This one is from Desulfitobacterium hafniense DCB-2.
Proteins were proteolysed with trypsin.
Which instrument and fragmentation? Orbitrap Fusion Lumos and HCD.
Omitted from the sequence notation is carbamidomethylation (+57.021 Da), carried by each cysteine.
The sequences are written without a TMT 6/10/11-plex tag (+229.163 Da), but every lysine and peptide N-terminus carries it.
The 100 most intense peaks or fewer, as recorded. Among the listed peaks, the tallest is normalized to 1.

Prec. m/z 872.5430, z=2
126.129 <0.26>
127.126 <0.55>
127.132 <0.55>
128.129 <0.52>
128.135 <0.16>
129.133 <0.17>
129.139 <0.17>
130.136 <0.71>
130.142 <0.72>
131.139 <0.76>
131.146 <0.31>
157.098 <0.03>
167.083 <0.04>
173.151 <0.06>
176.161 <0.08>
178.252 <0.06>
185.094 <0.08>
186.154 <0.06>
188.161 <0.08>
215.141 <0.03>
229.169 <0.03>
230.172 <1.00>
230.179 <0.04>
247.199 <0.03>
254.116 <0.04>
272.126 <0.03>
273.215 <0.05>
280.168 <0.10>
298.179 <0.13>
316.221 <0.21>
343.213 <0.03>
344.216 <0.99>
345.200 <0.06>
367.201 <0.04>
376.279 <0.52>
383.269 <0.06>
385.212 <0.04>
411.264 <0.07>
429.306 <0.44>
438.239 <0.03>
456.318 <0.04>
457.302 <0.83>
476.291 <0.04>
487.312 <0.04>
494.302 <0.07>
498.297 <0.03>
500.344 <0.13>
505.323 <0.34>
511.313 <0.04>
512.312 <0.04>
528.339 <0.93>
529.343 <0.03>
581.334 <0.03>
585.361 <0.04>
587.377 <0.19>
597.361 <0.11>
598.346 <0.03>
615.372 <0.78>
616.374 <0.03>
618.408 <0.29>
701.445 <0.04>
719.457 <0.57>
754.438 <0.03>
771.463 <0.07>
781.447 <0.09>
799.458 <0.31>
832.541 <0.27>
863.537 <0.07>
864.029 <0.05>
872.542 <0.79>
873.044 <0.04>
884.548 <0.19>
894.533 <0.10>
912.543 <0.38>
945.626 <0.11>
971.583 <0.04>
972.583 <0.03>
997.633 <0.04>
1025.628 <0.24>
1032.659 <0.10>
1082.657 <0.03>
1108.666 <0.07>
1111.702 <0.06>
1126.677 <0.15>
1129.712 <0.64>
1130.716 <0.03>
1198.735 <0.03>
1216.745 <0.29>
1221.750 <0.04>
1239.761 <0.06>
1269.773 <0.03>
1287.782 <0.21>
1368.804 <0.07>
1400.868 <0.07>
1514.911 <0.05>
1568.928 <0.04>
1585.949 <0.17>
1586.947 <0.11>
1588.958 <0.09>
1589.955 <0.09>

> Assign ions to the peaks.
126.129 tag reporter, 127.126 tag reporter, 127.132 tag reporter, 128.129 tag reporter, 128.135 tag reporter, 129.133 tag reporter, 129.139 tag reporter, 130.136 tag reporter, 130.142 tag reporter, 131.139 tag reporter, 131.146 tag reporter, 157.098 internal SP-CO, 167.083 internal SP-H2O, 185.094 internal SP, 215.141 internal IT, 230.172 tag ion, 254.116 internal SPS-H2O, 272.126 internal SPS, 280.168 internal PSL-H2O, 298.179 internal PSL, 316.221 a1, 344.216 b1, 376.279 y1, 385.212 internal SPSL, 411.264 internal PSLI, 429.306 a2, 457.302 b2, 487.312 y2-H2O, 500.344 a3, 505.323 y2, 511.313 b3-NH3, 512.312 internal PSLIT, 528.339 b3, 529.343 b3 13C, 587.377 a4, 597.361 b4-H2O, 598.346 b4-NH3, 615.372 b4, 616.374 b4 13C, 618.408 y3, 701.445 y4-H2O, 719.457 y4, 771.463 a6, 781.447 b6-H2O, 799.458 b6, 832.541 y5, 863.537 p-H2O^2, 872.542 p^2, 873.044 p^2 13C, 884.548 a7, 894.533 b7-H2O, 912.543 b7, 945.626 y6, 997.633 a8, 1025.628 b8, 1032.659 y7, 1108.666 b9-H2O, 1111.702 y8-H2O, 1126.677 b9, 1129.712 y8, 1130.716 y8 13C, 1198.735 y9-H2O, 1216.745 y9, 1221.750 b10-H2O, 1239.761 b10, 1269.773 y10-H2O, 1287.782 y10, 1368.804 b11, 1400.868 y11

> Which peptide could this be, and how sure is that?
#1 NLASPSLITLEK: 0.99

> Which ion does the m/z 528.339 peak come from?
The ion b3 accounts for m/z 528.339: the first 3 residues (NLA), charge 1+.

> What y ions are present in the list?
y1, y2, y3, y4, y5, y6, y7, y8, y9, y10 and y11.

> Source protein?
Transcriptional regulator, XRE family (Dhaf_1035, B8FZM1), residues 39 to 50.

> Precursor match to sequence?
Calc. m/z 872.5347, error +9.6 ppm.